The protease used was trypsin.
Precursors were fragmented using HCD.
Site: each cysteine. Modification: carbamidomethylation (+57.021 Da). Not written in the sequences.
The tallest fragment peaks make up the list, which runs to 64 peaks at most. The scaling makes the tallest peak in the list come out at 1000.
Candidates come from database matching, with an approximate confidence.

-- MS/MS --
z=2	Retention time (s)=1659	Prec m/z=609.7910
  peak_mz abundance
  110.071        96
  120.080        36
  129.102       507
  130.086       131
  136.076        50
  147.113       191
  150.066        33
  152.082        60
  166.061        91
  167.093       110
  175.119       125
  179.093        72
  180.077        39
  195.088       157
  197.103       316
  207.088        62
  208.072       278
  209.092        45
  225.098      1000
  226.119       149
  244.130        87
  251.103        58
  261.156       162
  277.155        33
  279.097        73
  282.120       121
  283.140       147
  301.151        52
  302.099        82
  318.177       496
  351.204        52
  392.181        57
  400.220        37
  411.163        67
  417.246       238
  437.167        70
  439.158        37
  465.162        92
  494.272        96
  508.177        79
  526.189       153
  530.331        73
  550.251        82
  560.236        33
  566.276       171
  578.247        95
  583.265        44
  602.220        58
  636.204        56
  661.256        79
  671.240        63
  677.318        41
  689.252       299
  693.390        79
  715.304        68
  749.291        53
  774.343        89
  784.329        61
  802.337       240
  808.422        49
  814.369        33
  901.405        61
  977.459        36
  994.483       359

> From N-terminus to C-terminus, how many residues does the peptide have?
Residues: 11.

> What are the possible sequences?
{"SHGQ(deam)DYLVGNK": 0.99}

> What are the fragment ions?
225.098 b2
129.102 y1-18
318.177 y3
994.483 y9
197.103 a2
689.252 b6
802.337 b7
417.246 y4
147.113 y1
566.276 y10(2+)
261.156 y2
195.088 int. HG
526.189 b5
130.086 y1-17
282.120 b3
167.093 int. HG-28
110.071 Imm-H
465.162 int. GQ(deam)DY
774.343 a7
244.130 y2-17
302.099 int. GQ(deam)D
661.256 a6
693.390 y6
508.177 b5-18
530.331 y5
279.097 int. DY
411.163 b4
671.240 b6-18
207.088 b2-18
901.405 b8
784.329 b7-18
251.103 int. DY-28
392.181 int. DYL
301.151 y3-17
136.076 Imm-Y
808.422 y7
439.158 int. HGQ(deam)D
400.220 y4-17
977.459 y9-17
277.155 int. YL